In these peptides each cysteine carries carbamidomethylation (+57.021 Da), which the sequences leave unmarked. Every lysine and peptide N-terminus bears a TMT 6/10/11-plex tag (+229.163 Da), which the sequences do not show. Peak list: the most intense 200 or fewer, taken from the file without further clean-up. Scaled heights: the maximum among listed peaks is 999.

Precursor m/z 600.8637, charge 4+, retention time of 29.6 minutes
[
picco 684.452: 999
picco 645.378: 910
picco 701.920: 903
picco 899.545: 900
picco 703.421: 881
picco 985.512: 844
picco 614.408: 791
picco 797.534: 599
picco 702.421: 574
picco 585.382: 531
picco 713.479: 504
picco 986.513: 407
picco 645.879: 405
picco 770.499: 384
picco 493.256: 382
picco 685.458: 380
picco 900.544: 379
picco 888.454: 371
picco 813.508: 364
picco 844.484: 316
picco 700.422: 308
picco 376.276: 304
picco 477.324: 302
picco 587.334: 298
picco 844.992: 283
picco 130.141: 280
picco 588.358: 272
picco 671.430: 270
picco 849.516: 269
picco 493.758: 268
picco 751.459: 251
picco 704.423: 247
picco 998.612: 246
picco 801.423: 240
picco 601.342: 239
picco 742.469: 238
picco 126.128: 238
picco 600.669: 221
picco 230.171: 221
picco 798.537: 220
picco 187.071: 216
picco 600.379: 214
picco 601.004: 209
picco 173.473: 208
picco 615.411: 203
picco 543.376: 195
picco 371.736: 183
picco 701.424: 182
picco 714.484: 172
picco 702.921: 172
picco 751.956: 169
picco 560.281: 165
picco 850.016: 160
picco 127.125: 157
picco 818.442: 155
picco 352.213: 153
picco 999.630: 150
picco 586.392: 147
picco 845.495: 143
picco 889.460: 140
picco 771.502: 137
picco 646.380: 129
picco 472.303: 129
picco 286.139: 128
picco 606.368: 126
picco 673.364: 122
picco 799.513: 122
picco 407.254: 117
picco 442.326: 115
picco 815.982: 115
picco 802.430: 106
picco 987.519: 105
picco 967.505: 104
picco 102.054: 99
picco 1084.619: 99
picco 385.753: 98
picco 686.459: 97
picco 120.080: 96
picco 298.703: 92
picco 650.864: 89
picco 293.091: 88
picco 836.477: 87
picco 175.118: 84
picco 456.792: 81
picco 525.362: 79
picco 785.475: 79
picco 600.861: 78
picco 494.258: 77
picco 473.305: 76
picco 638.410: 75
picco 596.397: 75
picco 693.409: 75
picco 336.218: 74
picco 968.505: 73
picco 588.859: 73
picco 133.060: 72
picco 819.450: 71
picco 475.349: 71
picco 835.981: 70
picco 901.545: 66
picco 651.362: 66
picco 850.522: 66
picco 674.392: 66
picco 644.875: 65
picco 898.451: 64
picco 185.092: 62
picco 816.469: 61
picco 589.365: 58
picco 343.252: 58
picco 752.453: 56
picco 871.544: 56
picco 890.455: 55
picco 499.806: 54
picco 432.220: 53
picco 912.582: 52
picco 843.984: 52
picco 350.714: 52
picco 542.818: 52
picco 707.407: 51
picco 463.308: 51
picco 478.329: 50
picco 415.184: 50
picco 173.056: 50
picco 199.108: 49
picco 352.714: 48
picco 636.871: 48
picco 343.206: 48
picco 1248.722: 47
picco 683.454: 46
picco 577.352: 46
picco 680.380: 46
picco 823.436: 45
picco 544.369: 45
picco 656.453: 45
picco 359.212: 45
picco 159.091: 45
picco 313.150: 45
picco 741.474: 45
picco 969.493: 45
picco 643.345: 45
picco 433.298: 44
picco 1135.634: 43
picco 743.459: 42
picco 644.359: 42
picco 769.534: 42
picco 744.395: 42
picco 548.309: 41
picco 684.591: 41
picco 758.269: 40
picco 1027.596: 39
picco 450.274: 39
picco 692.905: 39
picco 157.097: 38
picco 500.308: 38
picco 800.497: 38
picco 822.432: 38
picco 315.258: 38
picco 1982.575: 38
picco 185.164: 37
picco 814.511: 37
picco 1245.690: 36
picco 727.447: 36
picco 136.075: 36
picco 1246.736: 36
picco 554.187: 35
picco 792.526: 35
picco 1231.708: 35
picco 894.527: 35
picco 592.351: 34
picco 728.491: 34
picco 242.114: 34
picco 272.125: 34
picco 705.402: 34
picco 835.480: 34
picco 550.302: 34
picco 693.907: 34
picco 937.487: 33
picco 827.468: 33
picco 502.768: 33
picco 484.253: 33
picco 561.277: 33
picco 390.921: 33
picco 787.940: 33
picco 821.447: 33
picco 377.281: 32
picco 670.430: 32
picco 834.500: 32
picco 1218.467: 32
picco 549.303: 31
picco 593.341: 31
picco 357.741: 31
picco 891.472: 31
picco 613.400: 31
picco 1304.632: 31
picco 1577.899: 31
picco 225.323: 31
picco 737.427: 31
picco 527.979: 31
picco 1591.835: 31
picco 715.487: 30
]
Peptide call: LVTAVGEVINKDPETK, probability 0.99
Calculated monoisotopic mass: 2399.4244 Da; Precursor mass error: +0.5 ppm; Explained intensity: 53%; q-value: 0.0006; From protein: Alpha-1,4 glucan phosphorylase (PHOA, Q2VA40); Neutral mass: 2399.426 Da; Residues whose order the peaks leave open: none
Fragment annotation: {"102.054": "Imm-E", "126.128": "tag reporter", "127.125": "tag reporter", "130.141": "tag reporter", "157.097": "internal-VG", "187.071": "internal-GE", "230.171": "tag ion", "286.139": "internal-VGE", "315.258": "a1", "343.206": "y4-H2O²⁺", "343.252": "b1", "352.213": "y4²⁺", "352.714": "y4²⁺ iso1", "376.276": "y1", "377.281": "y1 iso1", "442.326": "b2", "477.324": "y2", "478.329": "y2 iso1", "525.362": "b3-H2O", "543.376": "b3", "587.334": "internal-NKD", "588.358": "y6²⁺", "588.859": "y6²⁺ iso1", "589.365": "y6²⁺ iso2", "596.397": "b4-H2O", "600.861": "prec⁴⁺", "606.368": "y3", "614.408": "b4", "615.411": "b4 iso1", "636.871": "y7-NH3²⁺", "645.378": "y7²⁺", "645.879": "y7²⁺ iso1", "646.380": "y7²⁺ iso2", "692.905": "y8-H2O²⁺", "693.409": "y8-NH3²⁺", "693.907": "y8-NH3²⁺ iso1", "700.422": "internal-INKD", "701.424": "internal-INKD iso1", "701.920": "y8²⁺", "702.421": "y8²⁺ iso1", "702.921": "y8²⁺ iso2", "703.421": "y4", "704.423": "y4 iso1", "713.479": "b5", "714.484": "b5 iso1", "715.487": "b5 iso2", "751.459": "y9²⁺", "751.956": "y9²⁺ iso1", "752.453": "y9²⁺ iso2", "770.499": "b6", "771.502": "b6 iso1", "801.423": "y5-NH3", "802.430": "y5-NH3 iso1", "815.982": "y10²⁺", "818.442": "y5", "819.450": "y5 iso1", "835.480": "y11-H2O²⁺", "835.981": "y11-NH3²⁺", "836.477": "y11-NH3²⁺ iso1", "844.484": "y11²⁺", "844.992": "y11²⁺ iso1", "845.495": "y11²⁺ iso2", "849.516": "b12²⁺", "850.016": "b12²⁺ iso1", "850.522": "b12²⁺ iso2", "871.544": "a7", "899.545": "b7", "900.544": "b7 iso1", "901.545": "b7 iso2", "998.612": "b8"}

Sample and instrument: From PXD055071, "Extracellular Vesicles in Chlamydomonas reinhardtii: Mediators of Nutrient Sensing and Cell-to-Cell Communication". Species: Chlamydomonas reinhardtii. Experimental condition: material: extracellular vesicles from culture medium. Enzyme used for proteolysis: trypsin. The peptide ions were fragmented by HCD; the mass spectrometer was Orbitrap Fusion.